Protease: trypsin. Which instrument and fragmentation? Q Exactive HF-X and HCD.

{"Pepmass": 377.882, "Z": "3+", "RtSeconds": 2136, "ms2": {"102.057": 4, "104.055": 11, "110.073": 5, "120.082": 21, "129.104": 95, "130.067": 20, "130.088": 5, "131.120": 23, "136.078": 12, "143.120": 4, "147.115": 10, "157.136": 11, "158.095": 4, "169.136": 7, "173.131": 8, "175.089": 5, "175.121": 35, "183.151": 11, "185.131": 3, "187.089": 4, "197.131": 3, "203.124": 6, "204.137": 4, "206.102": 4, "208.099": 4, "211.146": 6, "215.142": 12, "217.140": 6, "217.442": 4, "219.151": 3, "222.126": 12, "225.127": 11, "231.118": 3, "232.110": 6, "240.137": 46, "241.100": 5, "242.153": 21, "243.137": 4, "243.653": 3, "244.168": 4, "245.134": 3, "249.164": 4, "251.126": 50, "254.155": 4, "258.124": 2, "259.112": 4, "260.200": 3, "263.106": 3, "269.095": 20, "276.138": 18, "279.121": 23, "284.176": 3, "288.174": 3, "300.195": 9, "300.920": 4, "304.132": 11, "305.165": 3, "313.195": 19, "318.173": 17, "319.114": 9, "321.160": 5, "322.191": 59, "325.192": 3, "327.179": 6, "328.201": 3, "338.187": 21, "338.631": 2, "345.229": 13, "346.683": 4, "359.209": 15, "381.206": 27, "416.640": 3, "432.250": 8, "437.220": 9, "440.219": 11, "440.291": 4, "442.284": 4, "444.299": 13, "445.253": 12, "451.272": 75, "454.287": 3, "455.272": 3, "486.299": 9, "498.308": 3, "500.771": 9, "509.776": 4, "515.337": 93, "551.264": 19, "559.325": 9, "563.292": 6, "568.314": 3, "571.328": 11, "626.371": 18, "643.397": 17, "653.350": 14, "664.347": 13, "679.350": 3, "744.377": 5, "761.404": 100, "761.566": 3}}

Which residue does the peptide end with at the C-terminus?
Arginine [R].

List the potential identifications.
IEKPLNDFR (0.99)

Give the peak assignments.
102.057 E immonium; 120.082 F immonium; 158.095 y1-NH3; 175.121 y1; 215.142 a2; 225.127 b2-H2O; 243.137 b2; 276.138 y4++; 305.165 y2-NH3; 322.191 y2; 325.192 int(PLN); 381.206 y6++; 437.220 y3; 440.219 int(PLND); 445.253 y7++; 500.771 y8-H2O++; 509.776 y8++; 551.264 y4; 664.347 y5; 744.377 y6-NH3; 761.404 y6

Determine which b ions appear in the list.
b2.